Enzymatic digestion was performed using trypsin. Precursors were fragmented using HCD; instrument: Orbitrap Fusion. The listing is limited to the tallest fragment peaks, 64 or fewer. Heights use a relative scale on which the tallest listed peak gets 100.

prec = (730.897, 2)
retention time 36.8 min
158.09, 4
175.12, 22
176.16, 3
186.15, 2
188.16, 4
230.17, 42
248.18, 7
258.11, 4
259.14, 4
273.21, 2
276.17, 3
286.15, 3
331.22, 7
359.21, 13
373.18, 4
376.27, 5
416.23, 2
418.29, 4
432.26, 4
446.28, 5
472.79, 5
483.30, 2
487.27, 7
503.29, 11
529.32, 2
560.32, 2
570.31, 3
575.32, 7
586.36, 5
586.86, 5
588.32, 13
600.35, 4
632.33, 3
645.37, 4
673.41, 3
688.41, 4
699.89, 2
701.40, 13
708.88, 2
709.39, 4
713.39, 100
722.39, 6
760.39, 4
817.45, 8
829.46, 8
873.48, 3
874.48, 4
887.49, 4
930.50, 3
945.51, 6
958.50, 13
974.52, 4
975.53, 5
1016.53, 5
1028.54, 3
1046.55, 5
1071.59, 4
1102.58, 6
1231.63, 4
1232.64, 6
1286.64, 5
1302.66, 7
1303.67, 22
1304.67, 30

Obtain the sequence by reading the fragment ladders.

With a charge of 2+, the precursor at m/z 730.897 amounts to 1459.779 Da as a neutral molecule.

Here is the y series, read from the C-terminus and starting from water plus a proton (19.018):
y1 175.12: +156.10 = R
y2 276.17: +101.05 = T
y4 503.29: +227.12 = a gap that may be A + R, or L/I + N, or Q + V (this step gives no order)
y5 632.33: +129.04 = E
y6 760.39: +128.06 = Q
y7 873.48: +113.09 = L/I
y8 974.52: +101.04 = T
y9 1102.58: +128.06 = Q
How far from the last y ion to MH+? 358.21 = E with the terminal +229.16

b ladder, read from the N-terminal end, beginning with a proton (1.007):
b1 359.21: +358.20 = E with the terminal +229.16
b2 487.27: +128.06 = Q
b3 588.32: +101.05 = T
b4 701.40: +113.08 = L/I
b5 829.46: +128.06 = Q
b6 958.50: +129.04 = E
b7 1071.59: +113.09 = L/I
MH+ minus water minus the last b ion: 371.19 = a gap, left open

The complement of y 276.17 lies 114.03 from b 1071.59: N

The peptide comes out as (+229.16)-EQTIQELNTR, calculated mass 1459.783 Da. These steps cannot tell L from I.

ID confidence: confident
Assignments: 230.17 [cleaved tag]; 175.12 [y1]; 359.21 [b1]; 958.50 [b6]; 701.40 [b4]; 588.32 [b3]; 503.29 [y4]; 829.46 [b5]; 331.22 [a1]; 487.27 [b2]; 1102.58 [y9]; 722.39 [precursor-NH3²⁺]; 975.53 [y8 M+1]; 974.52 [y8]; 158.09 [y1-NH3]; 373.18 [y3-NH3]; 1071.59 [b7]; 760.39 [y6]; 259.14 [y2-NH3]; 673.41 [a4]; 570.31 [b3-H2O]; 930.50 [a6]; 276.17 [y2]; 873.48 [y7]; 632.33 [y5]; 560.32 [a3]